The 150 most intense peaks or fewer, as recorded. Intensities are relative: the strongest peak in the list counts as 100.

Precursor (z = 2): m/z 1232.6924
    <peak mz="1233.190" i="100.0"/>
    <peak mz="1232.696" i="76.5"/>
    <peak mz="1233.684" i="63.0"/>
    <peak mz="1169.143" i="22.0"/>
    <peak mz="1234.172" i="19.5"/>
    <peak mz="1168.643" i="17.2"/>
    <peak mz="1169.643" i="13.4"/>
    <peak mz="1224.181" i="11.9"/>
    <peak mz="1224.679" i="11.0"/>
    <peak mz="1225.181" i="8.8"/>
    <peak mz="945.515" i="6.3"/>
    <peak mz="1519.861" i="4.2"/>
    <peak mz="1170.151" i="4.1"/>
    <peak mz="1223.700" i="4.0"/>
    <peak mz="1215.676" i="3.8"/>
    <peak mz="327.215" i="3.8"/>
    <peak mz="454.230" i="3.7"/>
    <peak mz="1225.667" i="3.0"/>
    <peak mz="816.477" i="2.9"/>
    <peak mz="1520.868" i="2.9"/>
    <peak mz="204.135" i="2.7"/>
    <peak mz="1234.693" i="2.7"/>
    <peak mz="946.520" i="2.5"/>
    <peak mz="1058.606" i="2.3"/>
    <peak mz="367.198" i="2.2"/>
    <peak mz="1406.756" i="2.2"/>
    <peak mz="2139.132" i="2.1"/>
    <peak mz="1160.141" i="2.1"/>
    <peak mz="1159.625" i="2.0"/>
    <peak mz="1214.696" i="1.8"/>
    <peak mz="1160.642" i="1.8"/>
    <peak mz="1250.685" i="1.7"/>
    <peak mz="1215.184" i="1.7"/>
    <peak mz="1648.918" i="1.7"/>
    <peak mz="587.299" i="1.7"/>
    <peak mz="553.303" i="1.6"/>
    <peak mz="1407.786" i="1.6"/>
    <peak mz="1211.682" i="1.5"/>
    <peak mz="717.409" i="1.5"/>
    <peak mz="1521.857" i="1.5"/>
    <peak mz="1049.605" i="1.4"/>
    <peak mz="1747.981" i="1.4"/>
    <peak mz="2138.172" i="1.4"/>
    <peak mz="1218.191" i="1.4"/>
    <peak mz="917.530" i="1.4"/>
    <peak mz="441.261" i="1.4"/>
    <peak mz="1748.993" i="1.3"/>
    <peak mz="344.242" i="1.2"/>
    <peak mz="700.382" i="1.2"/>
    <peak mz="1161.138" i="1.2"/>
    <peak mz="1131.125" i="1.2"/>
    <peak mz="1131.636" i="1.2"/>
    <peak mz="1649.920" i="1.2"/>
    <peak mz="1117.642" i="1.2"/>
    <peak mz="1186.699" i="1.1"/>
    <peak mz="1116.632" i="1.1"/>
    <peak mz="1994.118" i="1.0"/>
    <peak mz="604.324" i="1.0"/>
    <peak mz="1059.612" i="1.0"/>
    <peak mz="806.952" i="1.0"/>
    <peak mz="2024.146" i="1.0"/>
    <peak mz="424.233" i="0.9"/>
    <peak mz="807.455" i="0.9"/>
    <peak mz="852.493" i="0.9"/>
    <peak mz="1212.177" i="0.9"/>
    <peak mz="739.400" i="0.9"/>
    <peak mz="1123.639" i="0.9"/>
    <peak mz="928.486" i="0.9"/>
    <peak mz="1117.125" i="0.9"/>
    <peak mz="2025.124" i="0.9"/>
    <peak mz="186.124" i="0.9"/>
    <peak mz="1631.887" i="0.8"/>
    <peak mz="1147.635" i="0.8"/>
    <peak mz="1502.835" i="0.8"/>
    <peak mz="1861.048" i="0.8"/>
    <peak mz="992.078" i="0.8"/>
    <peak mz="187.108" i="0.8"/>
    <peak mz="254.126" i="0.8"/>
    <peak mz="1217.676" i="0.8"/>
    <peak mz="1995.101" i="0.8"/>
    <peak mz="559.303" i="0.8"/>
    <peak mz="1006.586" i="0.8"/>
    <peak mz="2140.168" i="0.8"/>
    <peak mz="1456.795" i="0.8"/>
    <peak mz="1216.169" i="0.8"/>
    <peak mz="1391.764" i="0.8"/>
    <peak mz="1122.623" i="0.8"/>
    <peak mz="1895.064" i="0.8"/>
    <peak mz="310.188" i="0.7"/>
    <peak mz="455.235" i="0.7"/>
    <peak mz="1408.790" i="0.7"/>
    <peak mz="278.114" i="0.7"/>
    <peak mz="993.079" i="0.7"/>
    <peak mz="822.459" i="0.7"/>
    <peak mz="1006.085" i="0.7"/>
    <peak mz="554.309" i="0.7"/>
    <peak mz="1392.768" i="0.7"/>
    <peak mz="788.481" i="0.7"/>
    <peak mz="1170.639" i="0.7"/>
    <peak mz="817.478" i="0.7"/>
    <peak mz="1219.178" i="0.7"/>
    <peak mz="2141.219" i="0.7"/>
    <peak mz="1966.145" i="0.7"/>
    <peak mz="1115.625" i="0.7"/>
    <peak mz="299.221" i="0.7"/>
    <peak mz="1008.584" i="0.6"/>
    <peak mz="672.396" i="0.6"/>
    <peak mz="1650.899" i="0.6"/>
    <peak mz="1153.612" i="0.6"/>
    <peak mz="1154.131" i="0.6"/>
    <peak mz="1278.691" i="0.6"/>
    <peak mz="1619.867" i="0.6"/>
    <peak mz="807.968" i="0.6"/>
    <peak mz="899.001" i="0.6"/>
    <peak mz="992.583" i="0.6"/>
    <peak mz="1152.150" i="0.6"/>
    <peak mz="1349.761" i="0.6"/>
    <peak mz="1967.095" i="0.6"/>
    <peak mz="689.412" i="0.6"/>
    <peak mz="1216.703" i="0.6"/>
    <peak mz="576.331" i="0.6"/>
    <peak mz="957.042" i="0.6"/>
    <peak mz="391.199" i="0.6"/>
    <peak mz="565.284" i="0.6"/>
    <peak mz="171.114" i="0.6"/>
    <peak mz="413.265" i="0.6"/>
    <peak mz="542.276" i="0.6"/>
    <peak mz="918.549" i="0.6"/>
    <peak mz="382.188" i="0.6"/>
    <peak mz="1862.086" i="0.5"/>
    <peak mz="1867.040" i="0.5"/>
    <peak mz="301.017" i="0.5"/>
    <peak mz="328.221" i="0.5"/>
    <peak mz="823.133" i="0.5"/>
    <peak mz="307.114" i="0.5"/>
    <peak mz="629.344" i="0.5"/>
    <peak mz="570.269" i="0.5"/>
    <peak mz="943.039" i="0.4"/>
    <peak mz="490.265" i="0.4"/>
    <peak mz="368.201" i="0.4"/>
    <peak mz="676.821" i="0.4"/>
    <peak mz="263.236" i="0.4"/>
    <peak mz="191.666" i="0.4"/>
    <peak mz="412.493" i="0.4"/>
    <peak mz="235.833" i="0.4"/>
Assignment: AVRNYLVELGVGANRLSVVSYGK
Confidence: 99%
Modifications: none | Chemical formula: C110H182N32O32 | Calculated mass: 2463.3598 Da | Precursor mass error: +4.2 ppm | Explained intensity: 73% | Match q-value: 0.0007 | Protein's organism: Nitrospira moscoviensis | Precursor neutral mass: 2463.370 Da | Residues whose order the peaks leave open: A1-V2, G12-A13, S17-V18
Ion assignments: 171.114 (b2); 186.124 (y2-H2O); 187.108 (y2-NH3); 204.135 (y2); 278.114 (int. NY); 299.221 (a3); 310.188 (b3-NH3); 327.215 (b3); 328.221 (b3 iso1); 367.198 (y3); 368.201 (y3 iso1); 391.199 (int. NYL); 413.265 (a4); 424.233 (b4-NH3); 441.261 (b4); 454.230 (y4); 455.235 (y4 iso1); 490.265 (int. NYLV); 553.303 (y5); 554.309 (y5 iso1); 576.331 (a5); 587.299 (b5-NH3); 604.324 (b5); 689.412 (a6); 700.382 (b6-NH3); 717.409 (b6); 739.400 (y7); 788.481 (a7); 806.952 (b15^2); 807.455 (b15^2 iso1); 816.477 (b7); 817.478 (b7 iso1); 852.493 (y8); 917.530 (a8); 928.486 (b8-NH3); 945.515 (b8); 946.520 (b8 iso1); 1006.085 (b19^2); 1006.586 (b19^2 iso1); 1008.584 (y9); 1049.605 (b20^2); 1058.606 (b9); 1059.612 (b9 iso1); 1115.625 (b10); 1122.623 (y10); 1131.125 (b21^2); 1131.636 (b21^2 iso1); 1147.635 (y21^2); 1159.625 (b22^2); 1186.699 (a11); 1214.696 (b11); 1223.700 (prec-H2O^2); 1224.181 (prec-NH3^2); 1224.679 (prec-NH3^2 iso1); 1225.181 (prec-NH3^2 iso2); 1232.696 (prec^2); 1233.190 (prec^2 iso1); 1233.684 (prec^2 iso2); 1250.685 (y12); 1349.761 (y13); 1406.756 (y14); 1456.795 (b14); 1502.835 (y15-NH3); 1519.861 (y15); 1520.868 (y15 iso1); 1631.887 (y16-NH3); 1648.918 (y16); 1649.920 (y16 iso1); 1747.981 (y17); 1748.993 (y17 iso1); 1861.048 (y18); 1895.064 (b18-NH3); 1994.118 (b19-NH3); 2024.146 (y19); 2138.172 (y20)

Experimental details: Sample species: Nitrospira moscoviensis. Experimental condition: strain: M-1; genome: NZ_CP011801.1; material: cells; medium: NOB mineral salts medium with nitrite; setting: membrane bioreactor, steady state; extract: membrane protein fraction (DDM solubilised). Enzyme used for proteolysis: trypsin. The peptides were measured on Q Exactive.